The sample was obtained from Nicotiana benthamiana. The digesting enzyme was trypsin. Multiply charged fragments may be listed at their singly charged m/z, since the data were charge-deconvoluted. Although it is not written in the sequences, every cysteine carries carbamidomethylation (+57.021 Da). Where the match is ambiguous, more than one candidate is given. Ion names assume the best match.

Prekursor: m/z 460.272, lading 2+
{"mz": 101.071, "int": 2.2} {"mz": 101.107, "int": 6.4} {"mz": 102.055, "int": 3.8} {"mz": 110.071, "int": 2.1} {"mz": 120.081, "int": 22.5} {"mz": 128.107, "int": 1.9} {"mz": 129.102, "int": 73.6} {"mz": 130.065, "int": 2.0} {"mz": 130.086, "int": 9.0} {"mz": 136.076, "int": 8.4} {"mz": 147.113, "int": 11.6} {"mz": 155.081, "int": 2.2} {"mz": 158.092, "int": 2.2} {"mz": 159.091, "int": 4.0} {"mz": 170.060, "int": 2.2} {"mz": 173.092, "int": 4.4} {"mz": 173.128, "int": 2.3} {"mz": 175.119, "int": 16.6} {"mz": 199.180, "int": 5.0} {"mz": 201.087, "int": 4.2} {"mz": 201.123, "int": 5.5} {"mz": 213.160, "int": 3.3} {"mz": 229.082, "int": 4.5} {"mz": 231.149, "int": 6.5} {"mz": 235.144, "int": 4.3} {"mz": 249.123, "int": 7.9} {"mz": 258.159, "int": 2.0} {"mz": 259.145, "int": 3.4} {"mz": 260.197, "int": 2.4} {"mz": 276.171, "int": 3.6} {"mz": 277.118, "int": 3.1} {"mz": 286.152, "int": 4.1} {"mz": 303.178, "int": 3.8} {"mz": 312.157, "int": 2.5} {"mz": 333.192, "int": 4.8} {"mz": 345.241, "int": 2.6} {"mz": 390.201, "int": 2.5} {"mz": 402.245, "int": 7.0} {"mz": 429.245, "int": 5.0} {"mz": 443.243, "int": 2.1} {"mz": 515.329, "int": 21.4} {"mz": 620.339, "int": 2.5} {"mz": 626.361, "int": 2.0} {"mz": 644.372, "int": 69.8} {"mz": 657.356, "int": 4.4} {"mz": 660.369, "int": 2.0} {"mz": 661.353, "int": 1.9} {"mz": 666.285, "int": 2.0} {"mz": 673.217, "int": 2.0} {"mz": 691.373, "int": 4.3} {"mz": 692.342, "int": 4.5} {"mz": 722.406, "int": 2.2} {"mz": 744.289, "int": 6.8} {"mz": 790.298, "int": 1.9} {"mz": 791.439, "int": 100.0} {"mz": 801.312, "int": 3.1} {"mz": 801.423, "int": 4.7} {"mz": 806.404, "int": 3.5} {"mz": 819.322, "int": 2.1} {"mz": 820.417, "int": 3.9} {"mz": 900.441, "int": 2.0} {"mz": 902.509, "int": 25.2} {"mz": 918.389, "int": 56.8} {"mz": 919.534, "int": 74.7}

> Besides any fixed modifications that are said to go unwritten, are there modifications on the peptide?
Modifications to report: none.

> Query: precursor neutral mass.
918.529 Da, the result of (m/z minus 1.00728) times 2.

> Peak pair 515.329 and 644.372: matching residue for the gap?
The residue matching the gap of 129.043 is glutamate (E), residue mass 129.043.

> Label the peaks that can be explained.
{"175.119": "y1", "303.178": "y2", "402.245": "y3", "515.329": "y4", "644.372": "y5", "791.439": "y6", "276.171": "b2", "158.092": "y1-NH3", "286.152": "y2-NH3", "626.361": "y5-H2O", "258.159": "b2-H2O", "259.145": "b2-NH3", "101.107": "a1", "919.534": "prec", "390.201": "int(FEL)", "101.071": "imm Q", "102.055": "imm E", "120.081": "imm F"}

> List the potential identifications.
KFELVQR
Match probability: 99%